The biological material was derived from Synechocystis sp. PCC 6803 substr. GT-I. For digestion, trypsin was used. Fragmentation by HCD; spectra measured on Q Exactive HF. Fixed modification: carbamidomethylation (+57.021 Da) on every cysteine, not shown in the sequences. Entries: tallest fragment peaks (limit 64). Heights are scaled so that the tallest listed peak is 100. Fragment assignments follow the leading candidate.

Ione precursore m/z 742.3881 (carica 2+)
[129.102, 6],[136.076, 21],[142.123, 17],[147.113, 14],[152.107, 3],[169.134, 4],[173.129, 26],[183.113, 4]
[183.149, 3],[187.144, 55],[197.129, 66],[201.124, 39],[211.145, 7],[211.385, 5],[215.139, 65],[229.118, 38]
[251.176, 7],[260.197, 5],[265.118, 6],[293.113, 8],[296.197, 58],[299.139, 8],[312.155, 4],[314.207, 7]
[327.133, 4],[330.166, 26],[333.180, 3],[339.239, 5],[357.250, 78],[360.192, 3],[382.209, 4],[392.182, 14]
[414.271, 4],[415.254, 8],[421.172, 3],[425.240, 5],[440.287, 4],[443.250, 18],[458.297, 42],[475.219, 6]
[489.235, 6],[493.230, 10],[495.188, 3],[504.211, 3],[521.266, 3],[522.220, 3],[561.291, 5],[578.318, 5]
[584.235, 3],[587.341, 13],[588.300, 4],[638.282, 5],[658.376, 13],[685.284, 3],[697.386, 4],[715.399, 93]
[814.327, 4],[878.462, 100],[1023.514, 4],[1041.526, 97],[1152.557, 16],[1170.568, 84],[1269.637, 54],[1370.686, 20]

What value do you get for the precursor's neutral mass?
Evaluating 2 × (m/z − 1.00728) gives 1482.762 Da.

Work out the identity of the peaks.
147.11: y1+ +K; 260.20: y2+ +L; 357.25: y3+ +P; 458.30: y4+ +T; 587.34: y5+ +E; 658.38: y6+ +A; 715.40: y7+ +G; 878.46: y8+ +Y; 1041.53: y9+ +Y; 521.27: y9++; 1170.57: y10+ +E; 1269.64: y11+ +V; 1370.69: y12+ +T; 215.14: b2+ +IT; 314.21: b3+ +V; 443.25: b4+ +E; 129.10: y1-H2O+; 339.24: y3-H2O+; 440.29: y4-H2O+; 697.39: y7-H2O+; 1023.51: y9-H2O+; 1152.56: y10-H2O+; 197.13: b2-H2O+; 296.20: b3-H2O+; 425.24: b4-H2O+; 588.30: b5-H2O+; 187.14: a2+; 415.25: a4+; 173.13: int TV-CO; 183.11: int TV-H2O; 183.15: int PL-CO; 201.12: int TV; 211.15: int PL; 229.12: int VE; 265.12: int EY-CO; 293.11: int EY; 299.14: int YY-CO; 312.16: int TVE-H2O; 327.13: int YY; 330.17: int TVE; 392.18: int VEY; 421.17: int YGAE; 493.23: int TVEY; 136.08: imm. Y

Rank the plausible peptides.
ITVEYYGAETPLK
Conf.: 99%

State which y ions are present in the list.
y1, y2, y3, y4, y5, y6, y7, y8, y9, y10, y11 and y12.

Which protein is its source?
Ribosome-recycling factor (frr, P74456), residues 37 to 49.

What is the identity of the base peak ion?
The ion observed at m/z 878.462 is y8+. It represents the last 8 residues (YGAETPLK), charge 1+.

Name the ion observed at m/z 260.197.
The peak at m/z 260.197 is the ion y2+, which here means the last 2 residues (LK), charge 1+.